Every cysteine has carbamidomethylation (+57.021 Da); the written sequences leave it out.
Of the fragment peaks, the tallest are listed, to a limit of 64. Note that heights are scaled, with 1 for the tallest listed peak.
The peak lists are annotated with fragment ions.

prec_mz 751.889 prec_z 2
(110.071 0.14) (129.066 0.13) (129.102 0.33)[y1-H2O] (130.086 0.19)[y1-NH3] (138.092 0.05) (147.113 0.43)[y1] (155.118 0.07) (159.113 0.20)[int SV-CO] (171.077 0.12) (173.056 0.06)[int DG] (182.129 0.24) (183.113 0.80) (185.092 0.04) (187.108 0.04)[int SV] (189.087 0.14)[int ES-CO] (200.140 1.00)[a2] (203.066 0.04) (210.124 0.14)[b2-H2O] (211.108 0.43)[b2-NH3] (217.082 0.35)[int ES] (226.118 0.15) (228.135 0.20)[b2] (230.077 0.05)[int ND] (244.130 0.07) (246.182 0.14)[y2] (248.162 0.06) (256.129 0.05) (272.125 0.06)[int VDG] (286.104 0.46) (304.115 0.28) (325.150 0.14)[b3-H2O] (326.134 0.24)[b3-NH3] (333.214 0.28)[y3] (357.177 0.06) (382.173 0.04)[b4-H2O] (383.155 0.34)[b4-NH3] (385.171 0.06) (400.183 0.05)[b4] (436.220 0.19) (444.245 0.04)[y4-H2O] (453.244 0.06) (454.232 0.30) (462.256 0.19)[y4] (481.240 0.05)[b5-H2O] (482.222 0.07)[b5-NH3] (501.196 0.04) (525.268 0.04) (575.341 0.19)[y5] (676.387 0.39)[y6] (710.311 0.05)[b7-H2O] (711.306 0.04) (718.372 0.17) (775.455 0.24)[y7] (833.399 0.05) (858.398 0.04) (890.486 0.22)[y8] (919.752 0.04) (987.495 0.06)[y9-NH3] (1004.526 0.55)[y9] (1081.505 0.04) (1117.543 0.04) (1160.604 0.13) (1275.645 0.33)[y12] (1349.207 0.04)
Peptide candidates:
#1 QVDGVNDVTLESVK | 99%
Modified residues: none
Elemental formula: C63H107N17O25
Calculated mass: 1501.7624 Da
Explained intensity: 64%
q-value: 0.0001
Organism: Helicobacter pylori
Observed mass: 1501.763 Da

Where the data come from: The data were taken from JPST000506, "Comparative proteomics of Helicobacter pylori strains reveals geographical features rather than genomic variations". Sample conditions: organism: Helicobacter pylori. Protein cleavage by trypsin.